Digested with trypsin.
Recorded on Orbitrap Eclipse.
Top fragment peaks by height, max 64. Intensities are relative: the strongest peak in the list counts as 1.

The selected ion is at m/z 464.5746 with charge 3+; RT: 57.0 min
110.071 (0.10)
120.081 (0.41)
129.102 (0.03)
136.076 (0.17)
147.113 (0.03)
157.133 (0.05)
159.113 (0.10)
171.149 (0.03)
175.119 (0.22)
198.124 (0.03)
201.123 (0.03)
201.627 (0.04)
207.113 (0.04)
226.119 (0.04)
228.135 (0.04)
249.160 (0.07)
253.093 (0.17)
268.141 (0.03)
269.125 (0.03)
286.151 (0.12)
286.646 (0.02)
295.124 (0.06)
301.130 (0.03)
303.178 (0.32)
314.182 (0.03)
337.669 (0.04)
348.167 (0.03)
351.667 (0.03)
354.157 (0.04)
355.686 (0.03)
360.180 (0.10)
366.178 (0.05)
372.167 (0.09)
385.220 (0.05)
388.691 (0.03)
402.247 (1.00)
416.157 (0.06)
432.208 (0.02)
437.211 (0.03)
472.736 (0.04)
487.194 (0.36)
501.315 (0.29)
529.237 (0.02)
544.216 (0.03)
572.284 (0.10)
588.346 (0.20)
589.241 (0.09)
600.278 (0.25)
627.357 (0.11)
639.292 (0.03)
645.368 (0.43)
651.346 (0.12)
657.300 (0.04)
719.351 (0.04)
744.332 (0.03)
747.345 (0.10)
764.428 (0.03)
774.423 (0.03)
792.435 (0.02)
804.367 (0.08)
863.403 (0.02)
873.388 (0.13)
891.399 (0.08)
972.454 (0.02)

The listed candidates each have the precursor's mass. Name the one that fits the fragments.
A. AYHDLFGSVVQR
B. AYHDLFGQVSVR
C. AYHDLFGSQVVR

Candidate A. Matched b and y fragment ions: 14 for A, 9 for B and 11 for C.

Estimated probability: 0.99
Matched peaks: imm. H 110.07, imm. F 120.08, imm. Y 136.08, y1+ 175.12, y3++ 201.63, a2+ 207.11, int. VQ 228.14, int. HD 253.09, y2-NH3+ 286.15, int. YH 301.13, y2+ 303.18, y6-H2O++ 314.18, b3-H2O+ 354.16, int. HDL 366.18, b3+ 372.17, y3-NH3+ 385.22, y3+ 402.25, int. YHD 416.16, b4+ 487.19, y4+ 501.32, int. YHDL 529.24, a5+ 572.28, y5+ 588.35, b5+ 600.28, y6-H2O+ 627.36, y6+ 645.37, a6+ 719.35, b6+ 747.35, y7-H2O+ 774.42, y7+ 792.44, b7+ 804.37, a8+ 863.40, b8-H2O+ 873.39, b8+ 891.40, b9-H2O+ 972.45